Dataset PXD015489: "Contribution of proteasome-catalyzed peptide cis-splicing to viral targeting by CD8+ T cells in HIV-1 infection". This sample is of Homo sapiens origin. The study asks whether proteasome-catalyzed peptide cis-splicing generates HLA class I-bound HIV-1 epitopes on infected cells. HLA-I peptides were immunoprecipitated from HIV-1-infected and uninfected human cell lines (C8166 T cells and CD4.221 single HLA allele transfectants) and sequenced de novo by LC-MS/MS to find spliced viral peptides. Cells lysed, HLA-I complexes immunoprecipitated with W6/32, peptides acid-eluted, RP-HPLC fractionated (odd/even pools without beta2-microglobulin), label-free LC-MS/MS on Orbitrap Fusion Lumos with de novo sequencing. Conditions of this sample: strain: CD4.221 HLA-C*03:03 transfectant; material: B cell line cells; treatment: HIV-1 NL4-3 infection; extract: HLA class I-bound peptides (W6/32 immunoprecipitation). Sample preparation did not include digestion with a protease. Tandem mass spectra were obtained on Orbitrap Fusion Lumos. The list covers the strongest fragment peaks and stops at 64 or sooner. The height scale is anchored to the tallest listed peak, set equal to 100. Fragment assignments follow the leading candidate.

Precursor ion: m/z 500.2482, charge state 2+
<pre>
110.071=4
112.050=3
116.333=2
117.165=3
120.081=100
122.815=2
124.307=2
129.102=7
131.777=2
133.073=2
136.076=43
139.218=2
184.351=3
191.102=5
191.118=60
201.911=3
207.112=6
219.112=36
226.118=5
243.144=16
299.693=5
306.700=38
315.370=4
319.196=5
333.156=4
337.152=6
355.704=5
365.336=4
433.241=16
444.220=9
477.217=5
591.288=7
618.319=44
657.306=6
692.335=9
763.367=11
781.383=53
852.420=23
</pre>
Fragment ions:
- 191.102: y2
- 319.196: y3
- 433.241: y4
- 618.319: y6
- 781.383: y7
- 852.420: y8
- 219.112: b2
- 763.367: y7-H2O
- 191.118: a2
- 243.144: int NK
- 120.081: immonium F
- 136.076: immonium Y
Rank 1: FAYGQNKTA, 98%
Mods: none
Elemental formula: C45H66N12O14
Calculated mass: 998.4821 Da
Mass error: -0.3 ppm
Intensity explained: 73%
Bonds covered: 6 of 8
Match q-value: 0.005
From protein: Nuclear pore complex protein Nup98-Nup96 (NUP98, P52948)
Residues: 250-258
Protein's organism: Homo sapiens
Stretches of unproven order: G4-Q5, T8-A9